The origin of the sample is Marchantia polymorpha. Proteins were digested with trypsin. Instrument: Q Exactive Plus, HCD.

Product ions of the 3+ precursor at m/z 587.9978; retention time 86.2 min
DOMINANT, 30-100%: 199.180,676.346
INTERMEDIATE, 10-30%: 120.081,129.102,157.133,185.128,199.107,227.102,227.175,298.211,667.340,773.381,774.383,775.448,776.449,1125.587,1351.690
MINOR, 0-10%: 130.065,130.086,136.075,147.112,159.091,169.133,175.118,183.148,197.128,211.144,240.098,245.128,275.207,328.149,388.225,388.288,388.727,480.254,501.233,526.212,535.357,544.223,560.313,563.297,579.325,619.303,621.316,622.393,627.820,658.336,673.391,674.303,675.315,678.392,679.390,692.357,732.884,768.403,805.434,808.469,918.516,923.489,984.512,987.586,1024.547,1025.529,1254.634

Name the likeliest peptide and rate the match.
IIAIPETTDWSFLKK (prob. 99%)

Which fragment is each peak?
y11^2 at 676.346, a2 at 199.180, b2 at 227.175, y9 at 1125.587, internal-PE at 227.102, internal-IA-CO at 157.133, y11 at 1351.690, b3 at 298.211, y1-H2O at 129.102, y11-H2O^2 at 667.340, imm(F) at 120.081, internal-PE-CO at 199.107, internal-IA at 185.128, y6 at 808.469, y1 at 147.112, internal-PETTD at 544.223, y8 at 1024.547, internal-IP-CO at 183.148, y2 at 275.207, y10 at 1254.634, internal-PET at 328.149, y5 at 622.393, y7 at 923.489, y9^2 at 563.297, y12^2 at 732.884, imm(W) at 159.091, internal-IP at 211.144, y10^2 at 627.820, y4 at 535.357, y1-NH3 at 130.086, y10-NH3^2 at 619.303, y3 at 388.288, y13^2 at 768.403
Likely co-fragmented peptide: KDPEGFVPIPVVASFR [z=3] - y1 at 175.118, y4 at 480.254, y5 at 579.325, y6 at 678.392, b7 at 773.381, y7 at 775.448